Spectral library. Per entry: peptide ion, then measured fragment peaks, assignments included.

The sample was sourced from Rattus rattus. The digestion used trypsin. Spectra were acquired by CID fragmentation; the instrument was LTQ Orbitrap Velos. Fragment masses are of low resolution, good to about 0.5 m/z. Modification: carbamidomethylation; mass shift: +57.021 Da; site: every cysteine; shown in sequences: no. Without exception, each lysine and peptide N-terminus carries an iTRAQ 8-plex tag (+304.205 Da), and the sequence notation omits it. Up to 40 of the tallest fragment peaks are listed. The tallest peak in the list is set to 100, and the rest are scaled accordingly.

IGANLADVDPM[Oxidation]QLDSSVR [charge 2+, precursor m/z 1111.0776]
383.31	5	?
390.34	32	a1
391.35	6	?
417.28	8	?
418.27	91	b1
419.36	14	b1 isotope
448.30	21	y4
475.23	5	b2
546.33	6	b3
773.53	6	b5
844.50	13	b6
845.55	5	b6 isotope
959.60	26	b7
960.62	7	b7 isotope
984.52	80	?
985.55	40	?
986.70	6	?
1030.57	7	?
1048.56	70	y9
1049.56	41	y9 isotope
1050.55	14	?
1058.61	14	b8
1059.70	7	b8 isotope
1079.42	8	?
1156.65	5	b9-NH3
1163.60	7	y10
1172.80	9	?
1173.63	100	b9
1174.61	56	b9 isotope
1175.59	14	?
1198.69	10	?
1199.64	7	?
1262.66	14	y11
1263.62	10	y11 isotope
1739.87	6	?
1773.98	5	b14
1803.86	7	y17
1804.85	10	?
1805.85	5	?
1854.06	6	?
Match confidence: 0.99

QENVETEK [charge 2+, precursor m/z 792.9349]
433.31	30	b1
451.37	30	y1
562.34	30	b2
580.33	9	y2
676.40	38	b3
677.42	11	b3 isotope
681.48	23	y3
747.50	14	a4
750.57	15	?
760.54	16	?
810.50	14	y4
904.54	34	b5
905.55	12	b5 isotope
909.60	14	y5
987.51	8	b6-H2O
1006.56	8	y6-NH3
1023.61	27	y6
1024.67	11	y6 isotope
1116.67	9	b7-H2O
1134.62	33	b7
1135.57	19	b7 isotope
1151.52	10	?
1152.63	39	y7
1153.65	15	y7 isotope
1262.74	15	?
1263.65	24	?
1264.65	12	?
1279.67	7	?
1280.68	100	?
1281.68	51	?
1362.74	8	?
1364.69	13	?
1365.73	14	?
1366.68	32	?
1367.63	15	?
1438.74	10	?
1439.70	8	?
1440.84	10	?
1441.76	8	?
1442.85	9	?
Match confidence: 0.99

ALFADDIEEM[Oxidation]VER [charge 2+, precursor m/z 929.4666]
304.27	69	y2
305.26	58	?
322.34	24	?
330.37	15	?
348.37	53	a1
376.40	100	b1
377.33	15	b1 isotope
461.42	19	a2 or y7 2+
489.36	44	b2
608.57	19	a3
636.43	35	b3
707.48	32	b4
822.54	75	b5
823.66	23	b5 isotope
857.61	58	?
858.59	40	?
897.77	45	?
937.61	96	b6
938.68	28	b6 isotope
972.61	60	?
973.69	40	?
1036.61	25	y8
1151.83	18	y9 or a8
1158.70	43	?
1179.63	51	b8
1222.73	23	y10
1223.63	23	?
1305.66	59	?
1306.59	34	?
1307.63	23	?
1308.73	17	?
1369.71	16	y11
1418.89	43	?
1419.98	24	?
1483.86	21	?
1489.82	54	?
1490.84	50	?
1553.91	16	?
1554.89	35	b11
1555.95	25	b11 isotope
Match confidence: 0.99

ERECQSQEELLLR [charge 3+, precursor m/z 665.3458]
434.38	22	b1
451.37	22	?
504.36	17	b5 2+
514.37	36	y4
515.43	11	y4 isotope
548.36	17	?
550.35	42	?
556.46	13	?
612.04	29	b7 2+
625.40	12	?
629.61	13	?
630.55	14	?
633.69	13	?
634.54	15	?
635.59	11	?
643.46	25	y5
676.57	29	b8 2+
702.49	12	?
732.25	12	?
741.06	100	b9 2+
741.98	18	?
772.57	41	y6
773.62	13	y6 isotope
781.06	25	y12 2+
788.53	13	?
797.58	57	b10 2+
798.58	14	?
836.68	14	?
845.77	37	?
846.61	13	?
854.14	19	b11 2+
888.66	12	?
900.66	12	y7
916.80	21	?
917.72	16	?
924.71	25	?
925.66	19	?
926.68	22	?
927.76	13	?
987.62	20	y8
Match confidence: 0.99

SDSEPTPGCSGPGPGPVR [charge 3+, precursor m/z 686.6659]
340.35	5	y7 2+
341.13	4	?
431.22	3	?
432.15	5	?
461.28	10	b6 2+
487.00	4	?
500.90	9	?
507.33	4	b2
514.72	4	?
525.32	15	y5
526.36	3	y5 isotope
560.45	6	y12-H2O 2+
569.43	100	y12 2+
570.31	7	?
582.39	5	y6
609.50	5	b9-H2O 2+
614.10	3	?
644.62	3	?
650.56	10	?
652.94	4	b10-H2O 2+
657.25	3	?
659.52	27	y14-H2O 2+
662.25	3	?
705.39	4	b4-H2O
723.44	54	b4
724.43	11	b4 isotope
736.51	8	y8
758.69	5	?
767.62	10	b13 2+ or y16-H2O 2+
823.51	11	y9
824.59	5	y9 isotope
903.52	8	b6-H2O
921.57	63	b6
922.55	17	b6 isotope
942.71	4	b17 2+
983.52	4	y10
1040.65	7	y11
1067.64	4	?
1137.64	8	y12
1138.70	5	y12 isotope
Match confidence: 0.99